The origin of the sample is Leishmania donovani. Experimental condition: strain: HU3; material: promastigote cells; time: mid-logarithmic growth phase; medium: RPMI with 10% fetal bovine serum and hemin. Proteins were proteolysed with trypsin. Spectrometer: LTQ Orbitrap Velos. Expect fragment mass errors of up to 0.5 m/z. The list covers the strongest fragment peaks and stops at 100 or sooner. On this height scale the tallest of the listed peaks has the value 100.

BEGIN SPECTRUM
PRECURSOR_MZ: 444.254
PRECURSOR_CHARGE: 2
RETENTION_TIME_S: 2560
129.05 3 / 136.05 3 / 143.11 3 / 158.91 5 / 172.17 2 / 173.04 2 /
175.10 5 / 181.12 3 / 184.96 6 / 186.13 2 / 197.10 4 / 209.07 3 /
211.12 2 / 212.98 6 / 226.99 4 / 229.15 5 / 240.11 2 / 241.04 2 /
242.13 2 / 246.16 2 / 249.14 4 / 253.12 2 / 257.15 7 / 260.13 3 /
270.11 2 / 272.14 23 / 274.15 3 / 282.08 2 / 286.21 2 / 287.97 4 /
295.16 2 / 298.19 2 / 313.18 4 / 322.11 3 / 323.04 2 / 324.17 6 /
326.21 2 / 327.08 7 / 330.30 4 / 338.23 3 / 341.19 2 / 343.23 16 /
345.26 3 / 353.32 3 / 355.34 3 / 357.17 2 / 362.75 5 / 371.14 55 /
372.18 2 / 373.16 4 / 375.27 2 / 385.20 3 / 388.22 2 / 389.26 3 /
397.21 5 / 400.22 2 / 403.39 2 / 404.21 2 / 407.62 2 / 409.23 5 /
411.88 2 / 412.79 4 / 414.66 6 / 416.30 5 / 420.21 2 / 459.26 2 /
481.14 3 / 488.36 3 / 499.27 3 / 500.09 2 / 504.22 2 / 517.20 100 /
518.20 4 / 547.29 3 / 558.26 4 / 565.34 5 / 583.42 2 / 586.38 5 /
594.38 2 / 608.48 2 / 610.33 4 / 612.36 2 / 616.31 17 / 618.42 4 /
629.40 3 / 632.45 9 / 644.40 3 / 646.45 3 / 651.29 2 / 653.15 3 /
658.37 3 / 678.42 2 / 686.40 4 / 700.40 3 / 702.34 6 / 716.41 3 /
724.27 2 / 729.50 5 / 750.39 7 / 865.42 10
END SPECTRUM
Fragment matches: {"y1+": 175.10, "b3+": 272.14, "a4+": 343.23, "b4+": 371.14, "b4+ isotope": 372.18, "y4+": 420.21, "y5-H2O+": 499.27, "y5+": 517.20, "y5+ isotope": 518.20, "y6+": 616.31}
Best match: SALVPSASR
Certainty: 95%
Mods: none; Calculated mass: 886.4872 Da; Bond coverage: 4 of 8; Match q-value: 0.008; Measured neutral mass: 886.493 Da; Order taken from the database: S1-L3, S6-S8